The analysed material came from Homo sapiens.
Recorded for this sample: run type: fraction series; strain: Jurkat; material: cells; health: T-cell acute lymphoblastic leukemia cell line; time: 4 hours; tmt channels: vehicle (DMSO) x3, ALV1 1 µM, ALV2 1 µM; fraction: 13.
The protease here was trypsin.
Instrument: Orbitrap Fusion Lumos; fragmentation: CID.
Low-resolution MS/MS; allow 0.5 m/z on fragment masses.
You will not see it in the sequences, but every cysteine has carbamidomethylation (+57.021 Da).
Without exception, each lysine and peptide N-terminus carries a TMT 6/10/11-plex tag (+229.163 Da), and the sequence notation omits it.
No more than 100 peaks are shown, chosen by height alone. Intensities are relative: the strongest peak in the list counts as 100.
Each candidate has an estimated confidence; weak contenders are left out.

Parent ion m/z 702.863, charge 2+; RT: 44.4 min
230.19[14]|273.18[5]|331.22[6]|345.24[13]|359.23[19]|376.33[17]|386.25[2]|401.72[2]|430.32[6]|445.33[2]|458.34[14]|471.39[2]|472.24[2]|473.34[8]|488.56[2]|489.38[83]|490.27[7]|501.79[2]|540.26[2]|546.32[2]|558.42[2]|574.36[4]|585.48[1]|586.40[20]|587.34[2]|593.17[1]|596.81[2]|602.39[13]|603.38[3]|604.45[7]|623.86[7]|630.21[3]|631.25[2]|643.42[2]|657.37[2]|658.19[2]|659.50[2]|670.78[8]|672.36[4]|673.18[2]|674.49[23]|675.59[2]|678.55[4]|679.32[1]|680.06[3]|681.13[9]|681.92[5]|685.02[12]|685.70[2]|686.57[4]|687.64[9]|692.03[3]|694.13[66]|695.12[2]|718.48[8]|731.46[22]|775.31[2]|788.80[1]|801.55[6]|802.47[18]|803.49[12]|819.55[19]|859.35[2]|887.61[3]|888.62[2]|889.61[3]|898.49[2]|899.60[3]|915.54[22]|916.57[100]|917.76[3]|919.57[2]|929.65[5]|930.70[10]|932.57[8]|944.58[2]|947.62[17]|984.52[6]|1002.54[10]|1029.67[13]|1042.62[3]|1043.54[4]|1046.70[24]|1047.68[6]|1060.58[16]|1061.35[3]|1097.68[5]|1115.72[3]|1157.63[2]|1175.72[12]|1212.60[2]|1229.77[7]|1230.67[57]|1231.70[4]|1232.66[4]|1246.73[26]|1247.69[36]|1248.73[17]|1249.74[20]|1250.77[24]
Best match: DQEEALSLDR
Confidence in the match: confident, 99%
Modified residues: only the fixed ones
Formula: C55[13C]4H98N15[15N]O23
Calculated monoisotopic mass: 1403.7095 Da
Backbone bonds with an ion: 9 of 9
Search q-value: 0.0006
From protein: BEN domain-containing protein 3 (BEND3, Q5T5X7)
Position in protein: 373-382
Organism: Homo sapiens
Precursor neutral mass: 1403.711 Da
Stretches of unproven order: none
Peak annotations: y6 at 674.49; y7 at 803.49; y8 at 932.57; y9 at 1060.58; b1 at 345.24; b2 at 473.34; b3 at 602.39; b4 at 731.46; b5 at 802.47; b6 at 915.54; b7 at 1002.54; b8 at 1115.72; b9 at 1230.67; y2-NH3 at 273.18; y5-NH3 at 586.40; y6-NH3 at 657.37; y9-H2O at 1042.62; y9-NH3 at 1043.54; b6-NH3 at 898.49; b7-H2O at 984.52; b8-H2O at 1097.68; b9-H2O at 1212.60; a3 at 574.36; precursor-H2O++ at 694.13; y5-NH3 iso1 at 587.34; y6 iso1 at 675.59; b9 iso1 at 1231.70